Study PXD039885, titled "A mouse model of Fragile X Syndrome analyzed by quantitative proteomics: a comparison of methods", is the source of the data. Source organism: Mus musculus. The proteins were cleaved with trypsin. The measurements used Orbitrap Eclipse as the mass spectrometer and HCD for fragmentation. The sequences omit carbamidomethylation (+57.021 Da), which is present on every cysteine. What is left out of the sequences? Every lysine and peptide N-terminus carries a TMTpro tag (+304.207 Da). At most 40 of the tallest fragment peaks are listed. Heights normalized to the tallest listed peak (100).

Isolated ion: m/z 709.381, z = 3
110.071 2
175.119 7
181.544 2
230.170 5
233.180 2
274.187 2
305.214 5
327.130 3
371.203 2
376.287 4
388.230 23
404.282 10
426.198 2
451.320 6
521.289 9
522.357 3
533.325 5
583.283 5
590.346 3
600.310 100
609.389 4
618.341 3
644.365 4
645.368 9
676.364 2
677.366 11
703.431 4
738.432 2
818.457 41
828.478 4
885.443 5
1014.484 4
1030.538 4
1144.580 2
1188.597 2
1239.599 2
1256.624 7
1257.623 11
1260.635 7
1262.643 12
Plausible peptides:
* TDPPIIEGNM(+15.99)ESAK | probable
Formula: C79[13C]14H154N18[15N]4O31S
Theoretical neutral mass: 2125.1222 Da
Intensity explained: 11%
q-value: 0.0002
Protein match: Contactin-1 (Cntn1, P12960)
Taxon: Mus musculus
Observed mass: 2125.121 Da
Order taken from the database: T1-D2, P4-I5, I6-M10
Explained peaks: 521.289 is b2, 451.320 is y1, 305.214 is intact tag, 609.389 is y3, 828.478 is b5, 618.341 is b3, 590.346 is a3, 522.357 is y2, 738.432 is y4
Looks chimeric with: VEGLDPDNVR (2+, m/z 709.38): 175.119 is y1, 274.187 is y2, 388.230 is y3, 533.325 is b2, 600.310 is y5, 703.431 is b4, 818.457 is b5, 885.443 is y8, 1014.484 is y9, 1030.538 is b7, 1144.580 is b8